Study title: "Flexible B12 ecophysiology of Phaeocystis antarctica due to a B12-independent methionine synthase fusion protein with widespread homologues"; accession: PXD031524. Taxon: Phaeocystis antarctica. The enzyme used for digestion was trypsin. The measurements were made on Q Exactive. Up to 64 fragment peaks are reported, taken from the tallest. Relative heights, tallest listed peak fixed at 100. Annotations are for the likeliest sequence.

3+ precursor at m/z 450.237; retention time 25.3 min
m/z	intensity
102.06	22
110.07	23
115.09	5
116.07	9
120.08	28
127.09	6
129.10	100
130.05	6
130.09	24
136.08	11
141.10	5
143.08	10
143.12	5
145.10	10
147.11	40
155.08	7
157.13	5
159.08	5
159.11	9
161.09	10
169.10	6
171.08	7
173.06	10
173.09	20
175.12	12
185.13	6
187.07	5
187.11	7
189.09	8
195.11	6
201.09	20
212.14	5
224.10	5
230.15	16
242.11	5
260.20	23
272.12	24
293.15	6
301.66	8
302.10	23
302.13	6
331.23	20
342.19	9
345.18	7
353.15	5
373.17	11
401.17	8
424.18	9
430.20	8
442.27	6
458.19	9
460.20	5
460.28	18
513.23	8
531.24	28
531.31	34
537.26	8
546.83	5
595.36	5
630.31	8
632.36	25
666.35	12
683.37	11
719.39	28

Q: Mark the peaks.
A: [(102.06, "imm(E)"), (129.10, "y1-H2O"), (130.09, "y1-NH3"), (147.11, "y1"), (173.09, "b3^2+"), (212.14, "b2-H2O"), (230.15, "b2"), (260.20, "y2"), (272.12, "internal AEA"), (302.10, "internal DGE"), (302.13, "internal TAE"), (331.23, "y3"), (345.18, "b3"), (373.17, "internal GEVS"), (401.17, "internal DGEV"), (430.20, "internal KDGE"), (442.27, "y4-H2O"), (460.28, "y4"), (513.23, "b5-H2O"), (531.24, "b5"), (531.31, "y5"), (630.31, "b6"), (632.36, "y6"), (719.39, "y7")]

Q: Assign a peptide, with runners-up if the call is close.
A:
#1 TKDGEVSTAEALK	99%

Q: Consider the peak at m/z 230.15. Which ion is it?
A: m/z 230.15 is identified as b2, representing the first 2 residues (TK), charge 1+.

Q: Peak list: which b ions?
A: b2, b3, b5 and b6.

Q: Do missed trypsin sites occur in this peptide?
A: Cleavage did not occur after K2; the total is 1.

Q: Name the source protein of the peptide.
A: Thioredoxin domain-containing protein (PANT1444_LOCUS3038, A0A7S0E2L2), residues 13 to 25.